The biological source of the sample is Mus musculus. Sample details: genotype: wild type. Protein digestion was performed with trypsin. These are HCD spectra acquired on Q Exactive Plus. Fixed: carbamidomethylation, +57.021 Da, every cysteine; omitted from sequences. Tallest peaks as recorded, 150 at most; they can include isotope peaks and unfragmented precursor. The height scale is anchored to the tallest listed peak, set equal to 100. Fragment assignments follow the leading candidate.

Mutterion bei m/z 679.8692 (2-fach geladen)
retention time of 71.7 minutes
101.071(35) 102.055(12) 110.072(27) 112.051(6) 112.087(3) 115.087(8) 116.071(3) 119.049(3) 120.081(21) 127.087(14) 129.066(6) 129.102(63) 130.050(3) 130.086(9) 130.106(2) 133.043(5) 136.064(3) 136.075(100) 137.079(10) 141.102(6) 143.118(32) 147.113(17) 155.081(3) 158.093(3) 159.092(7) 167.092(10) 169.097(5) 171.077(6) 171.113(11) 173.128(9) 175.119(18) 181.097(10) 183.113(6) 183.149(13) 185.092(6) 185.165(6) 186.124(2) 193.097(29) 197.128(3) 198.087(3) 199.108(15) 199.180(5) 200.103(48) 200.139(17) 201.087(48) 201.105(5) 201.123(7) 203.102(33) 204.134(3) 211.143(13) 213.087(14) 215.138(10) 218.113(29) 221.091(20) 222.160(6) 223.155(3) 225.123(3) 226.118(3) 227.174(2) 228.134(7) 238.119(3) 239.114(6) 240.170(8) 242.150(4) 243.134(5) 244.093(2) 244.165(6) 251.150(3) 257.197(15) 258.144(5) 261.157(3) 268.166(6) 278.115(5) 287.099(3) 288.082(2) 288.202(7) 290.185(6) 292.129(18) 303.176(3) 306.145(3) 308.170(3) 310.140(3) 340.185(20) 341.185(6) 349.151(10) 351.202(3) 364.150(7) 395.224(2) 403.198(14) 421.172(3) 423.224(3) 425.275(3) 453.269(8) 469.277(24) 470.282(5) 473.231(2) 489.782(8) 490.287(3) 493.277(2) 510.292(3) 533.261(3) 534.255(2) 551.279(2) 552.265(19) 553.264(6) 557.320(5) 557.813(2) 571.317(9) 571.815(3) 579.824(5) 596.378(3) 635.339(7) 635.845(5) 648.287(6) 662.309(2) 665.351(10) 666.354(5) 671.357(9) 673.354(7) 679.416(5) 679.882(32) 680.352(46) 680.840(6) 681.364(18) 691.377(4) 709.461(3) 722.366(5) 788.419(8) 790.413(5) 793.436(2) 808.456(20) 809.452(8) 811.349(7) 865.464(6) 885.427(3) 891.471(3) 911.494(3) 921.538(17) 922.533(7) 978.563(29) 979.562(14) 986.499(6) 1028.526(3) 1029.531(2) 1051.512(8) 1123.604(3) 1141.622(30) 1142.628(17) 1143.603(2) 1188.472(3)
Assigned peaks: 218.113 y(2) +QA | 551.279 y(5) +IGY | 257.197 b(2) +KK | 469.277 b(4) +PD | 808.456 b(7) +PLE | 921.538 b(8) +I | 978.563 b(9) +G | 489.782 b(9)^2 | 1141.622 b(10) +Y | 571.317 b(10)^2 | 635.339 b(11)^2 +Q | 200.103 y(2)-H2O | 201.087 y(2)-NH3 | 364.150 y(3)-NH3 | 421.172 y(4)-NH3 | 534.255 y(5)-NH3 | 662.309 y(6)-H2O | 240.170 b(2)-NH3 | 1123.604 b(10)-H2O | 671.357 parent-NH3^2 | 310.140 PDP internal | 340.185 PLE internal | 349.151 GYQ internal | 423.224 PDPL internal | 453.269 PLEI internal | 510.292 PLEIG internal | 552.265 PDPLE internal | 665.351 PDPLEI internal | 673.354 PLEIGY internal | 101.071 immonium Q | 102.055 immonium E | 136.075 immonium Y | 137.079 immonium Y M+1 | 201.105 y(2)-H2O M+1 | 341.185 PLE internal M+1 | 470.282 b(4) M+1 | 490.287 b(9)^2 M+1 | 553.264 PDPLE internal M+1 | 571.815 b(10)^2 M+1 | 635.845 b(11)^2 M+1 | 666.354 PDPLEI internal M+1 | 809.452 b(7) M+1 | 979.562 b(9) M+1 | 1142.628 b(10) M+1
Proposed peptide: KKPDPLEIGYQA
Probability: 99%
Also possible: nothing close
Calculated monoisotopic mass: 1357.7242 Da
Precursor mass error: -0.2 ppm
Intensity explained: 42%
Bond coverage: 7 of 11
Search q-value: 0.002
Protein's organism: Mus musculus
Precursor neutral mass: 1357.724 Da
Peptide ends: one end was not made by the enzyme
Order not fixed by the main ion series: P3-D4, P5-E7